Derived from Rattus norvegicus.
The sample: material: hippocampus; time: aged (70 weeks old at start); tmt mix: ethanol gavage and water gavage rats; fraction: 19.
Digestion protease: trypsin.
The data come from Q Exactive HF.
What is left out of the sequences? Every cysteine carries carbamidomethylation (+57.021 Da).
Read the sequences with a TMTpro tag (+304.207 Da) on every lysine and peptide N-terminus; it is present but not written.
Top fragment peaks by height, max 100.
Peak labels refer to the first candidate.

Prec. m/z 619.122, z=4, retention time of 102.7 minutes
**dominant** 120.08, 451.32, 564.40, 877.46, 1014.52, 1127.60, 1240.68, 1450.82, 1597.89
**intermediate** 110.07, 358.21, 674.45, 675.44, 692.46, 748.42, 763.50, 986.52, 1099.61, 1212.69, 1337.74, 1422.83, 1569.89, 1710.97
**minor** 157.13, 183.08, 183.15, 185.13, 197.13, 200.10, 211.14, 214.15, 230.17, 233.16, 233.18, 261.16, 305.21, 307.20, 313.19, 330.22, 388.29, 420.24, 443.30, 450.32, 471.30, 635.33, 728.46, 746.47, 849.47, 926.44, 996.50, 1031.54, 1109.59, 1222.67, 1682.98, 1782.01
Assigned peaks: y1 +K (451.32); y2 +L (564.40); y3 +Q (692.46); y4 +A (763.50); b1 +D (420.24); b3 +NT (635.33); b4 +I (748.42); b5 +E (877.46); b6 +H (1014.52); b7 +L (1127.60); b8 +L (1240.68); b9 +P (1337.74); b10 +L (1450.82); b11 +F (1597.89); b12 +L (1710.97); b13 +A (1782.01); y3-H2O (674.45); y3-NH3 (675.44); y4-NH3 (746.47); b6-H2O (996.50); b7-H2O (1109.59); b8-H2O (1222.67); a5 (849.47); a6 (986.52); a7 (1099.61); a8 (1212.69); a10 (1422.83); a11 (1569.89); a12 (1682.98); int(LA-CO) (157.13); int(LP-CO) (183.15); int(LA) (185.13); int(AQ) (200.10); int(LP) (211.14); int(LF-CO) (233.16); int(LF) (261.16); int(LAQ) (313.19); int(PLF) (358.21); int(LPLF) (471.30); imm. H (110.07); imm. F (120.08); intact tag (305.21)
Top candidate: DNTIEHLLPLFLAQLK, very strong
Modified residues: only the fixed ones
Explained intensity: 97%
Bonds covered: 14 of 15
Protein: Protein phosphatase 2 scaffold subunit A alpha (Ppp2r1a, A0ABK0M661)
Protein's organism: Rattus norvegicus
Neutral mass: 2472.459 Da
Residues the ladder does not order: N2-T3